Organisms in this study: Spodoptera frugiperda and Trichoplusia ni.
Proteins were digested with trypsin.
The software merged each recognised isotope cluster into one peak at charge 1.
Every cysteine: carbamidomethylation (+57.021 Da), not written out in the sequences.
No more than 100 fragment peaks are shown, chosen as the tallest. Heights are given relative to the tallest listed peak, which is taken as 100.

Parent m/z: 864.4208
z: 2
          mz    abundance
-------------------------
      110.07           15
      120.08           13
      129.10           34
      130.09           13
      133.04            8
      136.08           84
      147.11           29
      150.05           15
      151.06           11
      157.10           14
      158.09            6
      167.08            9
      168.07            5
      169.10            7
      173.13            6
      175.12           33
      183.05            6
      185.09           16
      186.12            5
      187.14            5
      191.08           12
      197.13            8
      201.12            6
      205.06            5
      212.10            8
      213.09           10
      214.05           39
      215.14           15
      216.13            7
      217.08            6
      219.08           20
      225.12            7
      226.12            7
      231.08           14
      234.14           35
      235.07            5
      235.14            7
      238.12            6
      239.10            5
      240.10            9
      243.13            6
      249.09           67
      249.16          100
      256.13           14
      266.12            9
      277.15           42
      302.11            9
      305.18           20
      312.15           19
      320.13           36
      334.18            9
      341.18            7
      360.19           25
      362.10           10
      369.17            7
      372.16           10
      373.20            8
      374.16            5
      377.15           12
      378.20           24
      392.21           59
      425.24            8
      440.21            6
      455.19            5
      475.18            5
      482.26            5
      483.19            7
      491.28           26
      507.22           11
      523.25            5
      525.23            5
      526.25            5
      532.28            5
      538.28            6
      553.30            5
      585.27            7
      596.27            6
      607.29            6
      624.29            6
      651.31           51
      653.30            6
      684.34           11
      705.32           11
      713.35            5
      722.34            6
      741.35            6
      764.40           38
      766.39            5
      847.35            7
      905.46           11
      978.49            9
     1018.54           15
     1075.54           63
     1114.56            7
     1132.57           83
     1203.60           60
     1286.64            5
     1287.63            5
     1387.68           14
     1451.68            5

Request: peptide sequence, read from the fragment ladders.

The precursor, m/z 864.4208 with charge state 2+, has neutral mass 1726.827 Da.

For the y series, read from the C-terminus and start from water plus a proton (19.018):
y1 147.11: +128.09 = K
y2 234.14: +87.03 = S
y3 305.18: +71.04 = A
y4 392.21: +87.03 = S
y5 491.28: +99.07 = V
y6 651.31: +160.03 = C(+57.02)
y7 764.40: +113.09 = L/I
y9 978.49: +214.09 = possibly D + V
y10 1075.54: +97.05 = P
y11 1132.57: +57.03 = G
y12 1203.60: +71.03 = A
y14 1451.68: +248.08 = possibly M(+15.99) + T
From: last y ion; to: whole peptide (MH+); difference: 276.15 = possibly L/I + Y

Starting from a proton (1.007), the b series reads from the N-terminus:
b2 277.15: +276.14 = possibly L/I + Y
b3 378.20: +101.05 = T
b4 525.23: +147.03 = M(+15.99)
b? 653.30: +128.07 = possibly Q, or A + G

These singly charged ions give only part of the sequence: [gap 276.14]TM(ox)AGP[gap 214.09]LCVSASK. Read L as L or I.

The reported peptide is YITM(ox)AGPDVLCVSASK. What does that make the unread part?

Gap 276.14 -> YI (276.147)
Gap 214.09 -> DV (214.095)
Total: 1726.827 Da calculated, 1726.827 Da from the precursor.

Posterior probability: 99%
Marked peaks: [(147.11, "y1"), (234.14, "y2"), (305.18, "y3"), (392.21, "y4"), (491.28, "y5"), (651.31, "y6"), (764.40, "y7"), (978.49, "y9"), (1075.54, "y10"), (538.28, "y10++"), (1132.57, "y11"), (1203.60, "y12"), (1451.68, "y14"), (277.15, "b2"), (378.20, "b3"), (525.23, "b4"), (653.30, "b6"), (129.10, "y1-H2O"), (130.09, "y1-NH3"), (216.13, "y2-H2O"), (1114.56, "y11-H2O"), (1286.64, "y13-CH4SO"), (1387.68, "y14-CH4SO"), (360.19, "b3-H2O"), (507.22, "b4-H2O"), (532.28, "b5-CH4SO"), (249.16, "a2"), (185.09, "internal PD-CO"), (187.14, "internal IT-CO"), (191.08, "internal M(ox)A-CO"), (197.13, "internal IT-H2O"), (213.09, "internal PD"), (215.14, "internal IT"), (219.08, "internal M(ox)A"), (226.12, "internal AGP"), (231.08, "internal TM(ox)-H2O"), (249.09, "internal TM(ox)"), (302.11, "internal TM(ox)A-H2O"), (312.15, "internal PDV"), (320.13, "internal TM(ox)A"), (369.17, "internal GPDV"), (377.15, "internal TM(ox)AG"), (425.24, "internal PDVL"), (585.27, "internal PDVLC"), (684.34, "internal PDVLCV"), (133.04, "imm(C(cam))"), (136.08, "imm(Y)")]